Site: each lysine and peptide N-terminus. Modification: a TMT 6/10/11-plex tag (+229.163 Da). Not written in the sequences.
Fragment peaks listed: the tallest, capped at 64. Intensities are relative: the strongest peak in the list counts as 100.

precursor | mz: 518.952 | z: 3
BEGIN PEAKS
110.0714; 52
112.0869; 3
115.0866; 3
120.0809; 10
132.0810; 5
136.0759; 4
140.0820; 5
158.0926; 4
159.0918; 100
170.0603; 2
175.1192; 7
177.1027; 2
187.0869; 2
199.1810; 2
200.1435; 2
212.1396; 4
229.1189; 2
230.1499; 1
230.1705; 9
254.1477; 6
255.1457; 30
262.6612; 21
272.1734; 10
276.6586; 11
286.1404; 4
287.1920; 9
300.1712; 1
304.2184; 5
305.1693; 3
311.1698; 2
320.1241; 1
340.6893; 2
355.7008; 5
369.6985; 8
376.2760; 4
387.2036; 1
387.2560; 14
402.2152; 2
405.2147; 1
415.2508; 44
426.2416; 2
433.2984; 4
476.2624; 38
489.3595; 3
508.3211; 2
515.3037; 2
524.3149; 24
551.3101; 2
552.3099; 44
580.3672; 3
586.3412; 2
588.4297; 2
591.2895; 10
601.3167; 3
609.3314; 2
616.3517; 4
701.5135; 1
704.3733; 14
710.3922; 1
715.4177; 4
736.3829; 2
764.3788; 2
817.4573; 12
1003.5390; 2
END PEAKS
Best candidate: GQHWLLDGFPR
ID confidence: 99%
Next best: n/a
Modifications: only the fixed ones; Formula: C70[13C]4H108N19[15N]O17; Monoisotopic mass: 1553.8306 Da; Explained intensity: 79%
Labelled peaks: 110.0714 (H immonium) | 112.0869 (R-NH3 immonium) | 120.0809 (F immonium) | 158.0926 (y1-NH3+) | 159.0918 (W immonium) | 175.1192 (y1+) | 229.1189 (int(LD)) | 230.1705 (tag ion) | 255.1457 (y2-NH3+) | 272.1734 (y2+) | 276.6586 (b3++) | 286.1404 (int(LDG)) | 287.1920 (b1+) | 300.1712 (int(WL)) | 320.1241 (int(DGF)) | 369.6985 (b4++) | 387.2560 (a2+) | 402.2152 (y3-NH3+) | 415.2508 (b2+) | 426.2416 (b5++) | 476.2624 (y4+) | 524.3149 (a3+) | 552.3099 (b3+) | 591.2895 (y5+) | 704.3733 (y6+) | 817.4573 (y7+) | 1003.5390 (y8+)
Probable second peptide in the scan: DGLTVHLVIK [z=3] - 376.2760 (y1+) | 489.3595 (y2+) | 515.3037 (b3+) | 588.4297 (y3+) | 616.3517 (b4+) | 701.5135 (y4+) | 715.4177 (b5+)

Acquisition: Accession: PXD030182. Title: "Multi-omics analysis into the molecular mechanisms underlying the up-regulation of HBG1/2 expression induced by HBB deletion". Material from Homo sapiens was analysed. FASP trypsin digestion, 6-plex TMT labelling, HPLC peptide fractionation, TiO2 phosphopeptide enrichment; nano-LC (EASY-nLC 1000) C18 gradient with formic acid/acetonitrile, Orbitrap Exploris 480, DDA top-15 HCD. Recorded for this sample: strain: HUDEP2; material: cells; mixed conditions: wild type and HBB knockout. Proteolysis was carried out with trypsin. Fragmentation was done with HCD.